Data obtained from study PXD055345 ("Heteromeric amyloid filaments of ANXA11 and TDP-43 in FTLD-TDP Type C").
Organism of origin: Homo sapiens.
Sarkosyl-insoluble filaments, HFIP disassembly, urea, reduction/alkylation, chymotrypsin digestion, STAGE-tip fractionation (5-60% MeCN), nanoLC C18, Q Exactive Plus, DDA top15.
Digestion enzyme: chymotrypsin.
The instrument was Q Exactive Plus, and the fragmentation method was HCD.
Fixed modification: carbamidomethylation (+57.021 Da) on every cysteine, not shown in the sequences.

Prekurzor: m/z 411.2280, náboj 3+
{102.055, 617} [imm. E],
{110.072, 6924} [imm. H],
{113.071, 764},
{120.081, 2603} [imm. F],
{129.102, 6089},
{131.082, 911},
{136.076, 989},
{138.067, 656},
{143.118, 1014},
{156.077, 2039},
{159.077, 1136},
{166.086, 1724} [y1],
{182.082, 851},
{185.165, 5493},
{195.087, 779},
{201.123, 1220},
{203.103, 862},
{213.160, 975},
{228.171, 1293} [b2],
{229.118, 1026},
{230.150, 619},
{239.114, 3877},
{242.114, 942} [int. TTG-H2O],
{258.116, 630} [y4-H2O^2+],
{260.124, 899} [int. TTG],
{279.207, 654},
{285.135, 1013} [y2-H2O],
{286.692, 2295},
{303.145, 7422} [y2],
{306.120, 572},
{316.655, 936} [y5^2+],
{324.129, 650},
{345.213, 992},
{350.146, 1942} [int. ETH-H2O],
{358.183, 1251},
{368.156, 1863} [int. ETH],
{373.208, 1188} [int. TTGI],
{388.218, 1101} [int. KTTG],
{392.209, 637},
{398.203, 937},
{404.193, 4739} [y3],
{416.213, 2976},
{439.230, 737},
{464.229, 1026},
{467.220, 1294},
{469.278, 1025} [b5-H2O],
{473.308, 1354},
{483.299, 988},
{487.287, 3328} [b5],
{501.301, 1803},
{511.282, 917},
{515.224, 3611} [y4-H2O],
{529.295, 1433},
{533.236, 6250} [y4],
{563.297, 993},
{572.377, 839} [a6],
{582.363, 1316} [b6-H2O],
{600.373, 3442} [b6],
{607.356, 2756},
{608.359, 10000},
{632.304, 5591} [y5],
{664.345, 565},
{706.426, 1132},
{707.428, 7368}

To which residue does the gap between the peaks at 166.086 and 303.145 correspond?
Observed difference: 137.059. Matching residue: histidine (H). Residue mass: 137.059.

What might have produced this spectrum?
  VKTTGIVETHF - 0.99

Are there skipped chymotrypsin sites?
The peptide contains none.

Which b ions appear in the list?
b2, b5 and b6.

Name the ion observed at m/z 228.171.
m/z 228.171 is due to b2, that is, the first 2 residues (VK), charge 1+.

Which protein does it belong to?
Guanine nucleotide-binding protein G(i) subunit alpha-3 (GNAI3, P08754), residues 179 to 189; number of other genes with the same peptide: 3.